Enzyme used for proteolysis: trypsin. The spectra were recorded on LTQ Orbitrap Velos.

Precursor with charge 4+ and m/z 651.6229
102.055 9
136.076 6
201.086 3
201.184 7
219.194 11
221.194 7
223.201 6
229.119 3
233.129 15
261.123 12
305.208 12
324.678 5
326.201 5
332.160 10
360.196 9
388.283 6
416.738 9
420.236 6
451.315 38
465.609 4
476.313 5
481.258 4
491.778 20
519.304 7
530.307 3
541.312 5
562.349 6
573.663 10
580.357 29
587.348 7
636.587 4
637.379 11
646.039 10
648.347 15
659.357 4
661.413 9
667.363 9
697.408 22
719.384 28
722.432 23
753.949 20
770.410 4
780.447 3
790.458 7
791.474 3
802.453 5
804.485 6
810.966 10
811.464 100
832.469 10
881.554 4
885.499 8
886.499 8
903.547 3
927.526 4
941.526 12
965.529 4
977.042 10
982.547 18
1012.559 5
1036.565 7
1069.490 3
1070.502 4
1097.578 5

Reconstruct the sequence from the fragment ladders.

Precursor: m/z 651.6229; charge: 4+; neutral mass: 2602.462 Da.

Beginning at water plus a proton (19.018), read the y ions from the C-terminus:
y1 451.315: +432.297 = K(+304.21)
y2 580.357: +129.042 = E
y4 722.432: +142.075 = a gap consistent with A + A
y5 885.499: +163.067 = Y
y6 982.547: +97.048 = P
y7 1097.578: +115.031 = D
The gap from the last y ion to the whole peptide (MH+) is 1505.89, which corresponds to residues not identified by this step

The b series is read from the N-terminus and starts from a proton (1.007):
b1 420.236: +419.229 = a gap consistent with D, after taking off the terminal +304.21
b2 519.304: +99.068 = V
b3 648.347: +129.043 = E
b4 719.384: +71.037 = A
b5 832.469: +113.085 = L/I

From b 832.469, y 1097.578 and the neutral mass: 674.43 = residues not identified by this step

These singly charged ions give only part of the sequence: [419.229 Da]VEAL[674.43 Da]DPY[142.075 Da]EK[iTRAQ8plex]. L is written for L/I.

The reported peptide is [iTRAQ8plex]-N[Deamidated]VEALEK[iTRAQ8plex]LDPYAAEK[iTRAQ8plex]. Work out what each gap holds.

419.229: [iTRAQ8plex]-N[Deamidated], 419.232 by calculation
674.43: EK[iTRAQ8plex]L, 674.427 by calculation
142.075: AA, 142.074 by calculation
Total: 2602.462 Da calculated, 2602.462 Da from the precursor.

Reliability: 99%
What each peak is:
102.055,E immonium
136.076,Y immonium
201.086,internal EA
229.119,internal VE
233.129,internal PY-CO
261.123,internal PY
326.201,y3++
332.160,internal PYA
420.236,b1+
451.315,y1+
491.778,y6++
519.304,b2+
562.349,y2-H2O+
580.357,y2+
648.347,b3+
661.413,internal K[iTRAQ8plex]LD
697.408,b7++
719.384,b4+
722.432,y4+
753.949,b8++
790.458,internal EK[iTRAQ8plex]LD
802.453,b9-H2O++
811.464,b9++
832.469,b5+
885.499,y5+
886.499,y10++
941.526,b11++
965.529,y6-NH3+
977.042,b12++
982.547,y6+
1012.559,b13++
1097.578,y7+